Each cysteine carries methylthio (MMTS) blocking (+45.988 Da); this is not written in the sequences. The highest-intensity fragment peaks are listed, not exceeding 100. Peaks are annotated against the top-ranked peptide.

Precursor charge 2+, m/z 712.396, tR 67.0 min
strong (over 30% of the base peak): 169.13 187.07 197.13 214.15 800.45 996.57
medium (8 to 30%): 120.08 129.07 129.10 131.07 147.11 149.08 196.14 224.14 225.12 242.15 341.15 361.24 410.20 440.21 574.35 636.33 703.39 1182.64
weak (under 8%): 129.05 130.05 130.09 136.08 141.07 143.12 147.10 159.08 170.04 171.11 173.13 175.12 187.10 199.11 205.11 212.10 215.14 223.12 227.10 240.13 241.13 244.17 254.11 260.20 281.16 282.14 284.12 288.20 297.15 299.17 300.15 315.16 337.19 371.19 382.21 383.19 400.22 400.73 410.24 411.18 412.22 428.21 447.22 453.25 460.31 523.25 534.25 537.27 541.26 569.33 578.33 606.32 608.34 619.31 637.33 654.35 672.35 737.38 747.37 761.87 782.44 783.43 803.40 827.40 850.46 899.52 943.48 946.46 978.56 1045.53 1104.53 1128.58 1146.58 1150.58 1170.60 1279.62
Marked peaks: 800.45 y(7), 996.57 y(9), 214.15 a(2), 169.13 internal PV-CO, 187.07 internal GE, 197.13 internal PV, 1182.64 y(11), 410.20 b(4)-H2O, 242.15 b(2), 636.33 internal PVPENV, 440.21 internal VPEN, 147.11 y(1), 341.15 internal PEN, 224.14 b(2)-H2O, 225.12 b(2)-NH3, 574.35 y(5), 129.10 y(1)-H2O, 361.24 y(3), 654.35 internal PENVTL, 541.26 internal PENVT, 282.14 b(3)-NH3, 606.32 b(6)-H2O, 400.73 y(7)^2, 130.09 y(1)-NH3, 171.11 internal IG, 284.12 internal GEP, 227.10 internal EP, 899.52 y(8), 299.17 b(3), 428.21 b(4), 411.18 b(4)-NH3, 537.27 internal PVPEN, 260.20 y(2), 297.15 internal NVT-H2O, 946.46 b(9)-H2O, 782.44 y(7)-H2O, 143.12 internal IG-CO, 1146.58 b(11)-H2O, 383.19 internal GEPV, 281.16 b(3)-H2O, 783.43 y(7)-NH3, 460.31 y(4), 300.15 internal IGE, 159.08 internal GE-CO, 978.56 y(9)-H2O, 315.16 internal NVT, 199.11 internal EP-CO, 215.14 internal TL, 400.22 a(4), 1045.53 b(10)-H2O
Sequences that fit: {"QIGEPVPENVTLK": 0.90}
Molecular formula: C63H106N16O21 | Intensity explained: 75% | Neutral mass: 1422.777 Da | Peptide ends: one end was not made by the enzyme

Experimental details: Sample origin: Marchantia polymorpha. Protease for the digest: trypsin. Instrument used: Orbitrap Exploris 480. Fragmentation used: HCD.